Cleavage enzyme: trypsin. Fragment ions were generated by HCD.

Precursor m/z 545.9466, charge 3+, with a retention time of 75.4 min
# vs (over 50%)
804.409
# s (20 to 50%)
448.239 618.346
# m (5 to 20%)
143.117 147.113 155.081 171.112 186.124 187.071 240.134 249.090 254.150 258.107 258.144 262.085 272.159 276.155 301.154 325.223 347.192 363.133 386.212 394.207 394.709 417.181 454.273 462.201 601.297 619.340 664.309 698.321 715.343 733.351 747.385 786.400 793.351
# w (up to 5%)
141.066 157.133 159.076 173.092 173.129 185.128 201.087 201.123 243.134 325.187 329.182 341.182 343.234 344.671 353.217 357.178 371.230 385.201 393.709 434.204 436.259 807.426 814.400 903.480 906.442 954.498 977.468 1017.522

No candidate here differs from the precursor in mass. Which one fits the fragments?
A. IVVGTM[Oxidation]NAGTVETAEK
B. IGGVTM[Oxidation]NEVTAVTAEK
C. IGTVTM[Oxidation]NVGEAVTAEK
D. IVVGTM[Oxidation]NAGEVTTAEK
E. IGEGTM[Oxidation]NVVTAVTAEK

(C)
Matching b and y ions: 4 for A, 7 for B, 13 for C, 4 for D and 8 for E.

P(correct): 99%
Fragment assignments:
804.409  y8
448.239  y4
618.346  y6
347.192  y3
715.343  b7-H2O
254.150  b3-H2O
747.385  y7
733.351  b7
276.155  y2
363.133  int. TM[Oxidation]N
258.107  int. GEA
258.144  y2-H2O
187.071  int. GE
171.112  b2
147.113  y1
601.297  b6-H2O
272.159  b3
249.090  int. TM[Oxidation]
155.081  int. TA-H2O
786.400  y8-H2O
462.201  int. VTM[Oxidation]N
143.117  a2
262.085  int. M[Oxidation]N
201.123  int. TV
173.092  int. TA
353.217  b4-H2O
201.087  int. EA
159.076  int. GT
343.234  a4
903.480  y9
357.178  int. VGEA
1017.522  y10
173.129  int. TV-CO
141.066  int. GT-H2O
329.182  y3-H2O
371.230  b4